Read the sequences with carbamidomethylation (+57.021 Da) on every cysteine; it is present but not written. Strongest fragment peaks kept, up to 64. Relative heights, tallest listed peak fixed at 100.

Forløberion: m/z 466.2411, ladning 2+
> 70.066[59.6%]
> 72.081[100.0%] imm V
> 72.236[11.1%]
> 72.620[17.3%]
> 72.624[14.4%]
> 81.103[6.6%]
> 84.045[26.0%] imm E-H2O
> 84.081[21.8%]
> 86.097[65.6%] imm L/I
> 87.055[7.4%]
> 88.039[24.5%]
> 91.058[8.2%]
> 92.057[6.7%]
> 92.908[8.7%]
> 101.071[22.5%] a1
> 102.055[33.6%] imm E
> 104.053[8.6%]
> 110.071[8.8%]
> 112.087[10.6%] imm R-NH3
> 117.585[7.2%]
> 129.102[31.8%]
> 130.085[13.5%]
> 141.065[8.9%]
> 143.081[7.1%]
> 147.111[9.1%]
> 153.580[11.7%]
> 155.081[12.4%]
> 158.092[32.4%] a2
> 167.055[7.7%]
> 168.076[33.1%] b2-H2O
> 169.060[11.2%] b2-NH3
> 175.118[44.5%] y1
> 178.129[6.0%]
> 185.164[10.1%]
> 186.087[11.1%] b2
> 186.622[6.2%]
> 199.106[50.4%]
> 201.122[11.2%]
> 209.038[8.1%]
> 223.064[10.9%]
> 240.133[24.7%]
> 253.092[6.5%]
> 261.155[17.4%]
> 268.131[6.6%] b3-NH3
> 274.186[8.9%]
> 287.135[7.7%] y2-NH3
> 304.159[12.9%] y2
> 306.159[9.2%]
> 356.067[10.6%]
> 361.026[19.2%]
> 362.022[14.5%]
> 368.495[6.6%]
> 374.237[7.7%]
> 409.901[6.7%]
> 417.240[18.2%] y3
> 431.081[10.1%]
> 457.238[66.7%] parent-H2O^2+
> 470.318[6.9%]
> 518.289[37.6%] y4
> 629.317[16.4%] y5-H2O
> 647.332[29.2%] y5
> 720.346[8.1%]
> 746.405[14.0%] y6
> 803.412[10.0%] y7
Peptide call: QGVETLER (good, 90%)
Modifications: none; Molecular formula: C38H66N12O15; Monoisotopic mass: 930.4771 Da; Precursor error: -10.1 ppm; Explained intensity: 52%; Species: Nitrospira moscoviensis; Precursor neutral mass: 930.468 Da; Order not shown by the fragments: none

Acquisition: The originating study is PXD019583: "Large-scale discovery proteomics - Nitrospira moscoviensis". Taxonomy: Nitrospira moscoviensis. Sample details: run type: fraction series; strain: M-1; genome: NZ_CP011801.1; material: cells; medium: NOB mineral salts medium with nitrite; setting: membrane bioreactor, steady state; extract: soluble protein fraction, high pH reversed-phase fractionated; fraction: high pH fraction 8. enzyme=trypsin. MS instrument: Q Exactive.